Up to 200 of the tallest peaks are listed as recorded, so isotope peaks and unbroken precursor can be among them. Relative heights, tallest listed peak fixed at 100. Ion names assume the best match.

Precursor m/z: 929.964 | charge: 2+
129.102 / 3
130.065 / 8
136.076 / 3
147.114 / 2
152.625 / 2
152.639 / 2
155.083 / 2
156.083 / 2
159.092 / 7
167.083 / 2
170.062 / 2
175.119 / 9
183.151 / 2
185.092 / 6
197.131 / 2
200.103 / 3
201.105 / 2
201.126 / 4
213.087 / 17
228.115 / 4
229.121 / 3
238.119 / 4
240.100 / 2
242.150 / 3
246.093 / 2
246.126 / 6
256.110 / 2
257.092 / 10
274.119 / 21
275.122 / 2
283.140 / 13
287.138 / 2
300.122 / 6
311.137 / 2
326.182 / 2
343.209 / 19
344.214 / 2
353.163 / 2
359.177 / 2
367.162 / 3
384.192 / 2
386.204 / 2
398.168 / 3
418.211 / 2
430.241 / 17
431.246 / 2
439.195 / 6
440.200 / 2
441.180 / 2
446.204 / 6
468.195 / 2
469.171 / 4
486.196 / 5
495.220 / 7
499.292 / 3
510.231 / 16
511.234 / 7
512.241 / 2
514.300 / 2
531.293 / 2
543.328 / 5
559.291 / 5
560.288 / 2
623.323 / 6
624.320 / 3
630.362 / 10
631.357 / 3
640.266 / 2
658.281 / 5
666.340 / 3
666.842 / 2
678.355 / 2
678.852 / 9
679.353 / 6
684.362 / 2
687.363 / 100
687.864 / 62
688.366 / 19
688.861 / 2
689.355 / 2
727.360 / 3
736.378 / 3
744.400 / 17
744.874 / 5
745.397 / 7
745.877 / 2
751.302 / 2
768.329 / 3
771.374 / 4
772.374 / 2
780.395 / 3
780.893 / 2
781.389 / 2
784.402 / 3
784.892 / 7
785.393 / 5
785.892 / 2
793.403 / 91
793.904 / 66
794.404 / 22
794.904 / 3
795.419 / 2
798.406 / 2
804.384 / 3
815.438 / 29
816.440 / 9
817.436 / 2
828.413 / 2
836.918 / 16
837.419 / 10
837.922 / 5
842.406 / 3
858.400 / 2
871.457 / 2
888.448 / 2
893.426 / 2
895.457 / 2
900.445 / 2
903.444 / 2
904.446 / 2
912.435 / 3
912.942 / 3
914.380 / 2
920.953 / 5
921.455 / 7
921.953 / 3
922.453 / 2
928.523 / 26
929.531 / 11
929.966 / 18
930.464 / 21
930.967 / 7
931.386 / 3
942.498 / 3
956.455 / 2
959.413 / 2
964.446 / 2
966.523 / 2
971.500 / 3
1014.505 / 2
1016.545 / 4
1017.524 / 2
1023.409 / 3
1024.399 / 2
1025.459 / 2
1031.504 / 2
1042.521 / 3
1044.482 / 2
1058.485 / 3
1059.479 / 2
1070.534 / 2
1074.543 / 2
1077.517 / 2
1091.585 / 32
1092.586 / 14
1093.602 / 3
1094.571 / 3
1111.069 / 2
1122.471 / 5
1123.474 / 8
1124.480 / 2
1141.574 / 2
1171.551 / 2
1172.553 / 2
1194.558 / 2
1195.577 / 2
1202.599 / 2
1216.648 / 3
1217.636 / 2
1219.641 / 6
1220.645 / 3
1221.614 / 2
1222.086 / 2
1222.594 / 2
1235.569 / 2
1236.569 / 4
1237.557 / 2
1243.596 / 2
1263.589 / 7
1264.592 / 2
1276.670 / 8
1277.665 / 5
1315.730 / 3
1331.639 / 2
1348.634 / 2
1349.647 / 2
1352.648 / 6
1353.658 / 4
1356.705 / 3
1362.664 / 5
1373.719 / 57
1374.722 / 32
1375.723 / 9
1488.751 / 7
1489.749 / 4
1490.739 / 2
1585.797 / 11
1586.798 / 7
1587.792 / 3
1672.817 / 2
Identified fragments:
imm Y: 136.076
internal-PG: 155.083
imm W: 159.092
internal-SP-18: 167.083
y1: 175.119
internal-SP: 185.092
internal-SL: 201.126
internal-PD: 213.087
a2: 246.126
b2-18: 256.110
b2: 274.119
b2 iso1: 275.122
internal-PGQ: 283.140
internal-SPD: 300.122
y3-17: 326.182
y3: 343.209
y3 iso1: 344.214
b3-18: 353.163
internal-PDPG: 367.162
internal-IANS: 386.204
internal-DPGQ: 398.168
y4: 430.241
y4 iso1: 431.246
internal-PGQY: 446.204
b4: 486.196
internal-PDPGQ: 495.220
y5: 543.328
internal-PGQYI: 559.291
y6: 630.362
internal-PDPGQY: 658.281
y13-18^2: 678.355
y13-17^2: 678.852
y13-17^2 iso1: 679.353
y13^2: 687.363
y13^2 iso1: 687.864
y13^2 iso2: 688.366
y7: 744.400
y14^2: 744.874
y7 iso1: 745.397
b7-17: 751.302
b7: 768.329
y15-18^2: 784.402
y15-17^2: 784.892
y15-17^2 iso1: 785.393
y15-17^2 iso2: 785.892
y15^2: 793.403
y15^2 iso1: 793.904
y15^2 iso2: 794.404
y15^2 iso3: 794.904
y8-17: 798.406
y8: 815.438
y8 iso1: 816.440
y8 iso2: 817.436
y16-17^2: 828.413
y16^2: 836.918
y16^2 iso1: 837.419
y16^2 iso2: 837.922
p-18^2: 920.953
p-18^2 iso1: 921.455
p-18^2 iso2: 921.953
p-18^2 iso3: 922.453
b9: 1044.482
y10: 1091.585
y10 iso1: 1092.586
y11: 1219.641
y11 iso1: 1220.645
y12: 1276.670
y12 iso1: 1277.665
y13: 1373.719
y13 iso1: 1374.722
y13 iso2: 1375.723
y14: 1488.751
y14 iso1: 1489.749
y15: 1585.797
y15 iso1: 1586.798
y15 iso2: 1587.792
y16: 1672.817
ID: WSPDPGQYIANSLSPAR (0.99)
Modifications: none
Theoretical neutral mass: 1857.9010 Da
Intensity explained: 69%
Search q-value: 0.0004
Precursor neutral mass: 1857.913 Da
Residues the ladder does not order: Y8-I9, P15-A16

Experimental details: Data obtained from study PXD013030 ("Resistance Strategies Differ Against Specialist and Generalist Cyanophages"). Sample details: organism: Synechococcus; treatment: cyanophage infection. Proteins were subjected to digestion with trypsin. Data were collected with HCD fragmentation on Q Exactive.